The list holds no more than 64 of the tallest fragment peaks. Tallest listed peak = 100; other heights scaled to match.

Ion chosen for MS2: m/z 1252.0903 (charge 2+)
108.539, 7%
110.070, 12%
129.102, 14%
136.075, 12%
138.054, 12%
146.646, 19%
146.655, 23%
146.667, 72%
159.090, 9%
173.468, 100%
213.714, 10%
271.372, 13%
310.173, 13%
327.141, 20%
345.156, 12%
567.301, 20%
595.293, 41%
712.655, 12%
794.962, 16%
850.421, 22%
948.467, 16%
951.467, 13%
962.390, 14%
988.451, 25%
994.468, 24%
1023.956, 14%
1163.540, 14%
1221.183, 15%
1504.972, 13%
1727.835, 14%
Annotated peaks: {"110.070": "immonium H", "129.102": "y1-H2O", "136.075": "immonium Y", "159.090": "immonium W", "310.173": "y2", "327.141": "b3-H2O", "345.156": "b3", "567.301": "a5", "595.293": "b5", "850.421": "y7", "951.467": "y8", "1163.540": "b10"}
Best hit: GTWIHPEIDNPEYTPDNTIYK
Match confidence: 90%
Alternative assignments: none found
PTMs: none; Intensity explained: 33%; Bonds covered: 6 of 20; Protein: Calreticulin (ROHU_007000, A0A498MMJ7); Taxon: Labeo rohita; Measured neutral mass: 2502.166 Da; Order taken from the database: G1-W3, I4-H5, P6-N10, P11-Y13, P15-I19, Y20-K21

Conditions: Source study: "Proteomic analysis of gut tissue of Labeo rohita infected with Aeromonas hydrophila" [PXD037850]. The sample originates from Labeo rohita. Sample details: material: intestine tissue; treatment: vehicle (PBS injection); time: 48 hours post infection. Proteins were cut into peptides with trypsin. Fragmentation by HCD; spectra measured on Orbitrap Fusion.